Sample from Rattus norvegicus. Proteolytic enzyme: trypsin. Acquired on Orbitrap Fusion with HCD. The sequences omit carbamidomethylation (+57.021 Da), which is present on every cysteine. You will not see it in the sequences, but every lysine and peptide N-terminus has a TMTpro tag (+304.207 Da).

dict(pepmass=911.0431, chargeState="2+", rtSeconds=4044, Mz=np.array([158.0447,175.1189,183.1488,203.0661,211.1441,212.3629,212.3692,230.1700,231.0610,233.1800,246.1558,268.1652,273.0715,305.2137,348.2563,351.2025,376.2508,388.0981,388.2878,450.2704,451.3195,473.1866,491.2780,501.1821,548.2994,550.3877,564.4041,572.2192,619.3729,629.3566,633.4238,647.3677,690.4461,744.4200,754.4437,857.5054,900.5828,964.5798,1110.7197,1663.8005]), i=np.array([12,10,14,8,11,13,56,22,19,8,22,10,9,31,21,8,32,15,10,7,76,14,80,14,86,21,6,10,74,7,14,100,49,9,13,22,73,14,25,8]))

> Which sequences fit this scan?
ADGVPLPIGM(ox)VK - 0.99

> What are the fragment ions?
  183.1488 internal-PL-CO
  211.1441 internal-PL
  268.1652 internal-PIG
  305.2137 whole tag
  348.2563 a1
  376.2508 b1
  451.3195 y1
  491.2780 b2
  548.2994 b3
  550.3877 y2
  619.3729 a4
  629.3566 b4-H2O
  633.4238 y3-CH4SO
  647.3677 b4
  690.4461 y4-CH4SO
  744.4200 b5
  754.4437 y4
  857.5054 b6
  900.5828 y6-CH4SO
  964.5798 y6
  1110.7197 y8-CH4SO

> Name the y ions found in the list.
y1, y2, y4 and y6.

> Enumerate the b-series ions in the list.
b1, b2, b3, b4, b5 and b6.

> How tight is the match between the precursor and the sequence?
From the calculated m/z, 911.0436, an error of -0.6 ppm follows.

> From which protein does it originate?
Intercellular adhesion molecule 1 (Icam1, Q00238), residues 446 to 457.